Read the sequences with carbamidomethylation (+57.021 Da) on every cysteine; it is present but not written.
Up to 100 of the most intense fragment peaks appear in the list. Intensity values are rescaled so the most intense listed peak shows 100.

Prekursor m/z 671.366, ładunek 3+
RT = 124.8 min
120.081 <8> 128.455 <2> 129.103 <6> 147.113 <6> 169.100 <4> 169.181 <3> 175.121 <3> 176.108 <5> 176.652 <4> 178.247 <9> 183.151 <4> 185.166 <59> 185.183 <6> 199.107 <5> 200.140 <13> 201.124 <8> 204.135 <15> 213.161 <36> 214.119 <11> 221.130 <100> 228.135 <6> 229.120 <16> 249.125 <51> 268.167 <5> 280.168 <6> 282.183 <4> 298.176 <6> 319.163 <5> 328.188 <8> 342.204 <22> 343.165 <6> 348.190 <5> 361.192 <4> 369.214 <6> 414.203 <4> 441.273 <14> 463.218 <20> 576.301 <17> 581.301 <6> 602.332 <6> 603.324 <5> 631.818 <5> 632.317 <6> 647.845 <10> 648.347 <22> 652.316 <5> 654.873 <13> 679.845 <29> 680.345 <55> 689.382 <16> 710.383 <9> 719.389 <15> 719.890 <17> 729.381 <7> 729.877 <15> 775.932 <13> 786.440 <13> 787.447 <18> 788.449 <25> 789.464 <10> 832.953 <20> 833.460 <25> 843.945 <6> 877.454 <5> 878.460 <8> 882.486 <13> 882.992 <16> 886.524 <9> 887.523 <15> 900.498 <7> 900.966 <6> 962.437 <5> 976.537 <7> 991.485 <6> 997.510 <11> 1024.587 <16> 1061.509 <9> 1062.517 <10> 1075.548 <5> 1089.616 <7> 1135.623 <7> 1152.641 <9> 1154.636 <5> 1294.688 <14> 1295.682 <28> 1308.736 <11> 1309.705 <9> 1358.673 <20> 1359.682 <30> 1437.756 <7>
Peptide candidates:
1. TFVNIEGVQHVVILGSDGK, confident, 99%
Modifications: none; Formula: C90H146N24O28; Monoisotopic mass: 2011.0738 Da; Backbone bonds with an ion: 15 of 18; Protein match: Regulator of chromosome condensation (ran-3, Q18211); Protein positions: 436-454; Protein's organism: Caenorhabditis elegans; Measured neutral mass: 2011.076 Da; Order taken from the database: T1-F2, G7-V8, G15-S16
Peak identities: 221.130 -> a2; 249.125 -> b2; 788.449 -> y8; 833.460 -> y16 2+ 13C; 463.218 -> y5; 832.953 -> y16 2+; 576.301 -> y6; 719.890 -> y14 2+ 13C; 1024.587 -> y10; 882.992 -> y17 2+ 13C; 689.382 -> y7; 887.523 -> y9; 719.389 -> y14 2+; 204.135 -> y2; 654.873 -> y13 2+; 775.932 -> y15 2+; 882.486 -> y17 2+; 1308.736 -> y13; 1152.641 -> y11; 710.383 -> b13-NH3 2+; 120.081 -> immonium F; 1437.756 -> y14; 1135.623 -> y11-NH3; 129.103 -> y1-H2O; 147.113 -> y1; 319.163 -> y3; 348.190 -> b3; 414.203 -> int NIEG

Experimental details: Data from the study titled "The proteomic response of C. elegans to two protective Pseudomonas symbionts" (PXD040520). The specimen is from Caenorhabditis elegans. The study asks how two protective Pseudomonas isolates from the natural C. elegans microbiota change the host proteome. Wild-type worms were raised on peptone-free medium plates with lawns of P. lurida MYb11, P. fluorescens MYb115 or the control E. coli OP50, and were harvested as young adults, with four biological replicates per diet. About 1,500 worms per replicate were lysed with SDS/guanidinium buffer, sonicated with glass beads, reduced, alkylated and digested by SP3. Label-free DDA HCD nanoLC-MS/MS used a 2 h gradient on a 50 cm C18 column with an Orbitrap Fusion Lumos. Recorded for this sample: material: whole body; genotype: wild type; treatment: Pseudomonas lurida MYb11; time: 12 h post L4 (young adult); medium: peptone-free medium plates. The sample was digested using trypsin. How were the spectra acquired? On Orbitrap Fusion Lumos, using HCD.